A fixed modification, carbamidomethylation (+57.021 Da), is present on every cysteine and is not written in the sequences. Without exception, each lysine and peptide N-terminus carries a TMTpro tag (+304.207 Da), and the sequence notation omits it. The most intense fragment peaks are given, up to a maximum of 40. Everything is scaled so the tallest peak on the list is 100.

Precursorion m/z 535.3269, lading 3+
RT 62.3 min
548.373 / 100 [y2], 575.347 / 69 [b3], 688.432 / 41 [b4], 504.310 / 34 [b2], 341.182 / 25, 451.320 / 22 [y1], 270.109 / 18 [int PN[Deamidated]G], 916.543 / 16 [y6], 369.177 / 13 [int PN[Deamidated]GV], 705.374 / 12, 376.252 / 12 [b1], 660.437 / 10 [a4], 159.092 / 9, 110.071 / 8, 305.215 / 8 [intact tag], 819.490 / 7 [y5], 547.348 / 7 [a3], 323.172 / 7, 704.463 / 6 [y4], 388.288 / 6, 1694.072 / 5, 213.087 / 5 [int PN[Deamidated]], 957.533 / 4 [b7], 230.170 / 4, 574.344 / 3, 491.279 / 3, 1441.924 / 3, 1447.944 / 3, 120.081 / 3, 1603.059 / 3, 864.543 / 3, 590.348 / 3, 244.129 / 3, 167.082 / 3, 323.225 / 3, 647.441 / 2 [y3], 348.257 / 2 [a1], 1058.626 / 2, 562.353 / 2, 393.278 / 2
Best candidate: AQALPN[Deamidated]GVPK, very strong, 99%
PTMs: deamidation on N6
Molecular formula: C60[13C]14H124N14[15N]4O20
Precursor error: -0.1 ppm
From protein: (E3-independent) E2 ubiquitin-conjugating enzyme (Ube2o, A0A8I6A0W6)
Taxon: Rattus norvegicus
Residues whose order the peaks leave open: none

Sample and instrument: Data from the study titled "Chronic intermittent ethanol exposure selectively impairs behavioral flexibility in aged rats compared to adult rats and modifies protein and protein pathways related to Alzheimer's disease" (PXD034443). The specimen is from Rattus norvegicus. The sample: material: hippocampus; time: young adult (8 weeks old at start); tmt mix: ethanol gavage and water gavage rats; fraction: 2. Protease used: trypsin. MS used: Q Exactive HF.